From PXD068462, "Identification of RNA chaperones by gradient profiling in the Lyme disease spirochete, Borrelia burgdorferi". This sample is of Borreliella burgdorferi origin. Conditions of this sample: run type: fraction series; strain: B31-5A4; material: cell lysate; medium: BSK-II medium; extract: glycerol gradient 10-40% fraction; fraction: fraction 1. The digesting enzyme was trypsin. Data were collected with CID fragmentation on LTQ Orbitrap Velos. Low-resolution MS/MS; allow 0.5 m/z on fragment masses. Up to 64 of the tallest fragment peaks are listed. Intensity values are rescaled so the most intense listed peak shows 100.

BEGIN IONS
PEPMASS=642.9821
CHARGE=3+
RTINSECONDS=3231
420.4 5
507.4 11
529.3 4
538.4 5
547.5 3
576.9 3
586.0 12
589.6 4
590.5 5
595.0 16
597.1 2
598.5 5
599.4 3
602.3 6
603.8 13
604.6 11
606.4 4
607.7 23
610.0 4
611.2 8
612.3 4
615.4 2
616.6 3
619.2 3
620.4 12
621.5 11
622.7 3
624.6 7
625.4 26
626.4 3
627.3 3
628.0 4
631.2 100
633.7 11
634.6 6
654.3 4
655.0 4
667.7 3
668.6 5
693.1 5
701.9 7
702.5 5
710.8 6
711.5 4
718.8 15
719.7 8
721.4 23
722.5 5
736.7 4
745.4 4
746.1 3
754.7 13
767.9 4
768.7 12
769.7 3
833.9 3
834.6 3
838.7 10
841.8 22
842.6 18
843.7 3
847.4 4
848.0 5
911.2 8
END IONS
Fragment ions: y4 at 420.4, y5 at 507.4, b11-H2O++ at 595.0, b11++ at 603.8, y6 at 620.4, y7 at 721.4, y7 isotope at 722.5, b14++ at 754.7, y8 at 834.6, b16-H2O++ at 838.7
Ranked matches: {"TGKWEDSTSTLTISADSK": 0.90}
PTMs: none; Molecular formula: C81H131N21O33; Theoretical neutral mass: 1925.9218 Da; Precursor error: +1.4 ppm; Protein: Outer surface protein B (ospB, P17739); Species: Borreliella burgdorferi; Neutral mass: 1925.924 Da; Residues the ladder does not order: T1-T10, A15-K18